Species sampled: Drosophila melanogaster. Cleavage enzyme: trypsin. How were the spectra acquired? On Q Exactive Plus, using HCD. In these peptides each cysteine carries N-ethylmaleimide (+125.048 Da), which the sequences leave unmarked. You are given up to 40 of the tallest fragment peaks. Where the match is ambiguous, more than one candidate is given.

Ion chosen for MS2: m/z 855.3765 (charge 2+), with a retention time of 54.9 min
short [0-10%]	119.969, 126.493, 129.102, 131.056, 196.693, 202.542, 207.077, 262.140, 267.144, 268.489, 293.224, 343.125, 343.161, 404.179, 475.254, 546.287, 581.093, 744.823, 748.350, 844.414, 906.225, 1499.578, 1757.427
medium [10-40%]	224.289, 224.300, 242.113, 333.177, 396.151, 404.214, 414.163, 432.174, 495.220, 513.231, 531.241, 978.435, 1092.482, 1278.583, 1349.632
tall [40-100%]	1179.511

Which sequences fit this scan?
#1 GDSTAVSNTESDAAAADK, probability 99%

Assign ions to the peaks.
| m/z | ion |
|---|---|
| 129.102 | y1-H2O |
| 262.140 | y2 |
| 333.177 | y3 |
| 343.125 | b4-H2O |
| 404.179 | a5 |
| 404.214 | y4 |
| 414.163 | b5-H2O |
| 432.174 | b5 |
| 475.254 | y5 |
| 513.231 | b6-H2O |
| 531.241 | b6 |
| 546.287 | y6 |
| 748.350 | y8 |
| 978.435 | y10 |
| 1092.482 | y11 |
| 1179.511 | y12 |
| 1278.583 | y13 |
| 1349.632 | y14 |

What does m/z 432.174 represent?
Identity of m/z 432.174: b5 - the first 5 residues (GDSTA), charge 1+.

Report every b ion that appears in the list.
b5 and b6.

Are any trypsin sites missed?
There are none.